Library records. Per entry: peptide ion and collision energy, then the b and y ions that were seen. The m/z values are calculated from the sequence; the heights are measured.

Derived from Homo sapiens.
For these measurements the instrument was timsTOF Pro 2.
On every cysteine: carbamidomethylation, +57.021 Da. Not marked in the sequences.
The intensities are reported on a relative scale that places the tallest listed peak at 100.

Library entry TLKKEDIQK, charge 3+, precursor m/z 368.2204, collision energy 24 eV
(444.761, 81) [y7(2+)] (503.282, 56) [y4] (600.372, 35) [b5] (632.325, 50) [y5] (715.398, 100) [b6] (760.420, 42) [y6]

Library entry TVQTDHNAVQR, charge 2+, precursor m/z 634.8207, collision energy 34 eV
(473.283, 100) [y4] (545.257, 61) [b5] (587.326, 27) [y5] (724.385, 81) [y6] (839.412, 44) [y7] (940.460, 69) [y8] (1068.518, 46) [y9]

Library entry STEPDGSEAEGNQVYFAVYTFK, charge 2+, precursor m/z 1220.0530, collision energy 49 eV
(395.229, 10) [y3] (558.292, 100) [y4] (587.231, 9) [b6] (657.361, 58) [y5] (728.398, 48) [y6] (874.342, 32) [b9] (875.466, 20) [y7] (1003.385, 19) [b10] (1038.530, 20) [y8] (1060.406, 20) [b11]
(1302.508, 21) [b13] (1379.699, 25) [y11] (1401.576, 21) [b14] (1436.721, 11) [y12] (1564.640, 27) [b15] (1636.801, 9) [y14]

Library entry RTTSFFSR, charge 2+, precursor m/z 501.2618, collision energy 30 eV
(262.151, 100) [y2] (409.219, 73) [y3] (446.236, 21) [b4] (556.288, 67) [y4] (593.304, 94) [b5] (643.320, 60) [y5] (740.373, 45) [b6] (744.367, 87) [y6] (827.405, 15) [b7] (845.415, 31) [y7]